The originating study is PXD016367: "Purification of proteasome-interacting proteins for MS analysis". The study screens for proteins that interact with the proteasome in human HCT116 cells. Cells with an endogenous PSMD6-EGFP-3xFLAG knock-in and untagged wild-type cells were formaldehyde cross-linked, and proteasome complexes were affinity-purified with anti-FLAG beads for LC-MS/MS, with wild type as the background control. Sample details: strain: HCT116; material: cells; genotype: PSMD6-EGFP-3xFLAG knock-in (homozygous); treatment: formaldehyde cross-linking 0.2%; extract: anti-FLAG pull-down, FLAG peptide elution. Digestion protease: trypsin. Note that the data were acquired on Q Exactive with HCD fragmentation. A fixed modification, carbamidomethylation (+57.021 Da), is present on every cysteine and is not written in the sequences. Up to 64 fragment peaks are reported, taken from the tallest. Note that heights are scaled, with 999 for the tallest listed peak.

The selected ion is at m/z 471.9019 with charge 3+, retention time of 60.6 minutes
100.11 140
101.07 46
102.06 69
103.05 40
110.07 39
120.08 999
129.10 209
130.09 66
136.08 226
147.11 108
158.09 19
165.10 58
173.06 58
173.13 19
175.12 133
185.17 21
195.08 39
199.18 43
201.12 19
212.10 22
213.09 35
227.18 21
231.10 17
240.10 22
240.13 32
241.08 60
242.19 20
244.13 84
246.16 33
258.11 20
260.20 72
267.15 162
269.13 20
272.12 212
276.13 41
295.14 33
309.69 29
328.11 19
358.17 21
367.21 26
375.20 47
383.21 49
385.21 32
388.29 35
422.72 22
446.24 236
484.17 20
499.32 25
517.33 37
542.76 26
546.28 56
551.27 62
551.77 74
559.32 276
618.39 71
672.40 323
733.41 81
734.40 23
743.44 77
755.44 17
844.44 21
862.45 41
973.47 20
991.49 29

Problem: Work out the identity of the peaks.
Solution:
101.07,Imm-Q
102.06,Imm-E
120.08,Imm-F
129.10,y1-H2O
130.09,y1-NH3
147.11,y1
242.19,y2-H2O
260.20,y2
267.15,a2
295.14,b2
309.69,y5²⁺
367.21,y6²⁺
388.29,y3
422.72,y7-H2O²⁺
499.32,y4-H2O
517.33,y4
551.27,y9-H2O²⁺
551.77,y9-NH3²⁺
618.39,y5
733.41,y6
844.44,y7-H2O
862.45,y7
973.47,y8-H2O
991.49,y8

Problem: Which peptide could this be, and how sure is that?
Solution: FFQEEN(deam)TEKLK, probability 99%

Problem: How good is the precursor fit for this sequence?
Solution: The theoretical value, m/z 471.9014, yields a relative error of +1.1 ppm.

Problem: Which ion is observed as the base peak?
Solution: The peak at m/z 120.08 belongs to Imm-F, i.e. the immonium ion of phenylalanine.

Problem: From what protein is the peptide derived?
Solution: 26S proteasome non-ATPase regulatory subunit 12 (PSMD12, O00232), residues 213 to 223.

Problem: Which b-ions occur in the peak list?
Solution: b2.